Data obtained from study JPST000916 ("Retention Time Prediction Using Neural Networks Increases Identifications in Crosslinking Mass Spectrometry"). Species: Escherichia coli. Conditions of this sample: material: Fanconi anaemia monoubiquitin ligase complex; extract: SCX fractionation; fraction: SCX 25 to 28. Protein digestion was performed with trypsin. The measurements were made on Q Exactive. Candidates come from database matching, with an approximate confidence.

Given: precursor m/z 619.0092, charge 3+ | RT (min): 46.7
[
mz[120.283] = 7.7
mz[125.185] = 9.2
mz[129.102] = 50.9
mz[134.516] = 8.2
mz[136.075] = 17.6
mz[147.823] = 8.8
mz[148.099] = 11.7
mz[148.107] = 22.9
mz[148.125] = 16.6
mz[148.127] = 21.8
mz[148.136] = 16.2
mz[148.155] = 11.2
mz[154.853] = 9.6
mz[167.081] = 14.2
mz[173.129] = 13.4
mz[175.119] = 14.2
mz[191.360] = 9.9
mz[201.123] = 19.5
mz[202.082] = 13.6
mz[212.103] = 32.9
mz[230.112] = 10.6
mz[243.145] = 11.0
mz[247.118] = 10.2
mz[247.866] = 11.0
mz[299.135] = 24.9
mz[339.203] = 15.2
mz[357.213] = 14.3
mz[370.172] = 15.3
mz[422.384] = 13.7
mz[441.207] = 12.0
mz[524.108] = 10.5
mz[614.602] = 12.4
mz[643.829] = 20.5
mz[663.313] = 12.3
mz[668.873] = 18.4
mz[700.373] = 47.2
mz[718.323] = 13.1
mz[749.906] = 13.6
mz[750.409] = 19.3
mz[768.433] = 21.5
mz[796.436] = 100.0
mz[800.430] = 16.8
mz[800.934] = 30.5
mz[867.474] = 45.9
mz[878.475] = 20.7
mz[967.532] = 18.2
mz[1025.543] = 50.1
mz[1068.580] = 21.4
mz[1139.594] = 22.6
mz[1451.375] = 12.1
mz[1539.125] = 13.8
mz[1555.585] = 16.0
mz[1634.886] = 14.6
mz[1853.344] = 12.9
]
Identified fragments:
175.119 → y(1)
967.532 → y(8)
1068.580 → y(9)
643.829 → y(11)^2
700.373 → y(12)^2
749.906 → y(13)^2
800.430 → y(14)^2
878.475 → y(16)^2
357.213 → b(4)
1025.543 → b(10)
768.433 → y(14)-64^2
339.203 → b(4)-18
129.102 → a(2)
750.409 → y(13)^2 13C
800.934 → y(14)^2 13C
Interpretation: VGVTVLM[Oxidation]ATHDINLISR (0.99)
Elemental formula: C80H139N23O25S | Precursor mass error: +1.3 ppm | From protein: Cell division ATP-binding protein FtsE (ftsE, P0A9R9) | Taxon: Escherichia coli | Measured neutral mass: 1854.006 Da | Stretches of unproven order: G2-V3, M7-A8, D11-S16